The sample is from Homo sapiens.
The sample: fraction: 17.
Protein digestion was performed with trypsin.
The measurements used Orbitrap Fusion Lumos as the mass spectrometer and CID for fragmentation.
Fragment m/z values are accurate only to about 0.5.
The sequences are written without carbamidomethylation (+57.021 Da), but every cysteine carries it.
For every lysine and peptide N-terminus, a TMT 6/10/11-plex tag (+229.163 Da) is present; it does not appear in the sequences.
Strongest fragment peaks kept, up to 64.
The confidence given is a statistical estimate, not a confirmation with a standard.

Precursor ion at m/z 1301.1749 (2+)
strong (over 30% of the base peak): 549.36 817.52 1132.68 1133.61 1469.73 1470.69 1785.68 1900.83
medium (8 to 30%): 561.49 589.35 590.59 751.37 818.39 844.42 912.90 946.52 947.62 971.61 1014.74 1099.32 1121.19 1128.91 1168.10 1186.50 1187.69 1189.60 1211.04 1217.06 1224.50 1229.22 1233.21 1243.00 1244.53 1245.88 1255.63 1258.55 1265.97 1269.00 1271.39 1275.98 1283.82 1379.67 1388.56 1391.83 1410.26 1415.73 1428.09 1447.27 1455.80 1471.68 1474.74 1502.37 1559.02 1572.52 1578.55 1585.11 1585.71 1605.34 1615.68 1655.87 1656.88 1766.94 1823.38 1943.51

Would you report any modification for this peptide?
No, there is none to report.

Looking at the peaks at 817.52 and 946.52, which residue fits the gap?
Gap of 129.00 observed, consistent with residue mass 129.04 for glutamate (E).

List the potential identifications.
FLVLDEADGLLSQGYSDFINR, probability 0.99

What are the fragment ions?
- 549.36: y4
- 561.49: a3
- 589.35: b3
- 751.37: y6
- 817.52: b5
- 818.39: b5 isotope
- 946.52: b6
- 947.62: b6 isotope
- 1132.68: b8
- 1186.50: y10
- 1187.69: y10 isotope
- 1189.60: b9
- 1415.73: b11
- 1469.73: y13
- 1470.69: y13 isotope
- 1655.87: y15
- 1656.88: y15 isotope

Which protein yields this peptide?
ATP-dependent RNA helicase DDX1 (DDX1, Q92499), residues 366 to 386.

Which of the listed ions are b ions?
b3, b5, b6, b8, b9 and b11.